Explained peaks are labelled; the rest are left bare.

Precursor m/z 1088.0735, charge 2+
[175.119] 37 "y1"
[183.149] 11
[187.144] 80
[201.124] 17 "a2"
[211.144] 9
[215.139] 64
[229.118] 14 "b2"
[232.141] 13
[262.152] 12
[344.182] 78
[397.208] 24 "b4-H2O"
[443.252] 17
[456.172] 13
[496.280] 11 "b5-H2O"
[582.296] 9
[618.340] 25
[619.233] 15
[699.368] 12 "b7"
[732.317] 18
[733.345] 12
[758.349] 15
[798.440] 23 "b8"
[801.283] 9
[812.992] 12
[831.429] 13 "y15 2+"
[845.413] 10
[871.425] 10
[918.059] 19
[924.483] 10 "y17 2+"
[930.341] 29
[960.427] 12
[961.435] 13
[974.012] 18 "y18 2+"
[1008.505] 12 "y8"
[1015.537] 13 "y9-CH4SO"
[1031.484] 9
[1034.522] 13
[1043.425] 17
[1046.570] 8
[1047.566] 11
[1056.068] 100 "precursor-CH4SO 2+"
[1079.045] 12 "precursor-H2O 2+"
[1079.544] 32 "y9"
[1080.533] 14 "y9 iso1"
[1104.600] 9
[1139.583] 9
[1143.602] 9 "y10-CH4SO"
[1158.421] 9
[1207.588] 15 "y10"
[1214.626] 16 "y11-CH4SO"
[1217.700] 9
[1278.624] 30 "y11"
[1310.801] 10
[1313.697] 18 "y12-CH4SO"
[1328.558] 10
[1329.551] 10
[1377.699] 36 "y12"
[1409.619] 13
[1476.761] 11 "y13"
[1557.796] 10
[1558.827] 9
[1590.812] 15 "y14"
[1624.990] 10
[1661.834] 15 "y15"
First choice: LDVSVANVVAQAM[Oxidation]KEWATAR (prob. 90%)
Elemental formula: C94H155N27O30S
Theoretical neutral mass: 2174.1154 Da
Precursor error: +7.8 ppm
Intensity explained: 44%
Bond coverage: 11 of 19
Residues whose order the peaks leave open: L1-D2, S4-V5, M13-A19

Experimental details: The digesting enzyme was trypsin. Instrument and fragmentation method: Q Exactive, HCD.